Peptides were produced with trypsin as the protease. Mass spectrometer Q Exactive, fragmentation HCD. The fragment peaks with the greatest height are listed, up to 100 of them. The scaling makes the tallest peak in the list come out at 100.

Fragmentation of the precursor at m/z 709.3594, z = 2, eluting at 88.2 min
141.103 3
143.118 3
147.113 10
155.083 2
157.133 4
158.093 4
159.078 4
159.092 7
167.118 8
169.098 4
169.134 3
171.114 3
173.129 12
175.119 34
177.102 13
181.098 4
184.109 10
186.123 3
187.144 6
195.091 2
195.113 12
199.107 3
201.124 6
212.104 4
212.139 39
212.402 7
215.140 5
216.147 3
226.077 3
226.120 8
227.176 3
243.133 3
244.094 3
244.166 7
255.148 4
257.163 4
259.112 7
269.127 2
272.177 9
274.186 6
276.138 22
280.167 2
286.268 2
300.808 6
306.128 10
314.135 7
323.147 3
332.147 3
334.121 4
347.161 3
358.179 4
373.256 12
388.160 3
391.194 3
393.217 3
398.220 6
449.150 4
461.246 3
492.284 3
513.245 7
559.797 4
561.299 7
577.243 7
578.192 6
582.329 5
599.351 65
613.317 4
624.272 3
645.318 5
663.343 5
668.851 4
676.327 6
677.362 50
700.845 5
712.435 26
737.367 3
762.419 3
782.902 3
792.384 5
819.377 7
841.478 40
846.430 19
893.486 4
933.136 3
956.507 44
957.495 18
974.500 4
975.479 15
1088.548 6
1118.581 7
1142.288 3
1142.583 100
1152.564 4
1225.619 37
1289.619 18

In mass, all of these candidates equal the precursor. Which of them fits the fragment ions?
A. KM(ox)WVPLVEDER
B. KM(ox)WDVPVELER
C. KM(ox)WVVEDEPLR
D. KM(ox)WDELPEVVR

D = KM(ox)WDELPEVVR. Per candidate, the matched b and y ions number 6 for A, 8 for B, 6 for C and 13 for D.

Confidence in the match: very high, 99%
Ion assignments: {"1142.583": "y(9)", "599.351": "y(5)", "677.362": "p-CH4SO 2+", "956.507": "y(8)", "841.478": "y(7)", "212.139": "b(2)-CH4SO", "1225.619": "y(10)-CH4SO", "175.119": "y(1)", "712.435": "y(6)", "276.138": "b(2)", "1289.619": "y(10)", "373.256": "y(3)", "306.128": "int. M(ox)W-CO", "259.112": "b(2)-NH3", "159.092": "immonium W", "577.243": "b(4)", "819.377": "b(6)", "513.245": "b(4)-CH4SO", "274.186": "y(2)", "398.220": "b(3)-CH4SO", "578.192": "int. M(ox)WDE", "215.140": "int. EL-CO", "700.845": "p-NH3 2+", "582.329": "y(5)-NH3", "645.318": "y(10) 2+", "334.121": "int. M(ox)W", "158.093": "y(1)-NH3", "257.163": "y(2)-NH3", "613.317": "y(10)-CH4SO 2+", "449.150": "int. M(ox)WD", "243.133": "int. EL"}